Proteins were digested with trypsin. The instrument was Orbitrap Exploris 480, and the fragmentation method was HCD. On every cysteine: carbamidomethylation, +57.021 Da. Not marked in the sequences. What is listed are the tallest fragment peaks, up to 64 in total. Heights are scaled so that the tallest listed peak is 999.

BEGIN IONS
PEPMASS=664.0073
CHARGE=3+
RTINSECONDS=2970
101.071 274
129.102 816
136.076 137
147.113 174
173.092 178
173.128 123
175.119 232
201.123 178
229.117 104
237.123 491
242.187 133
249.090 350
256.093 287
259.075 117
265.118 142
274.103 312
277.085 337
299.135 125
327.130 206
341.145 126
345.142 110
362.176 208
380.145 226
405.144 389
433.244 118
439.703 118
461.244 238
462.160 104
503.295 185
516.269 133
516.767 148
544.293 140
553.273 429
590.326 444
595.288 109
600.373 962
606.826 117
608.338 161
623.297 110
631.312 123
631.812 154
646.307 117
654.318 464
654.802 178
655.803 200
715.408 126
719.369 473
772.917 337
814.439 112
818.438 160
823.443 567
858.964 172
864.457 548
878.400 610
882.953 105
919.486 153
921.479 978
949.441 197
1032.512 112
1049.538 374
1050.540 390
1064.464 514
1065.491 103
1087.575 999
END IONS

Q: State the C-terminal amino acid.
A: Arginine, R.

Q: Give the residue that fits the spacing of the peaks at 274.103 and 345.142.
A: For a gap of 71.039, the match is alanine (A), with residue mass 71.037.

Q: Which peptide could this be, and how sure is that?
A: GDTATN[+0.9840]TLKPATVESGATVR 0.98

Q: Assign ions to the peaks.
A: 175.12 = y1, 503.30 = y5, 590.33 = y6, 719.37 = y7, 818.44 = y8, 919.49 = y9, 1087.58 = y11, 544.29 = y11 2+, 608.34 = y12 2+, 715.41 = y14 2+, 772.92 = y15 2+, 823.44 = y16 2+, 858.96 = y17 2+, 274.10 = b3, 345.14 = b4, 814.44 = y16-H2O 2+, 256.09 = b3-H2O, 327.13 = b4-H2O

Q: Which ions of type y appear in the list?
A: y1, y5, y6, y7, y8, y9, y11, y12, y14, y15, y16 and y17.

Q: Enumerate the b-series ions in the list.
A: b3 and b4.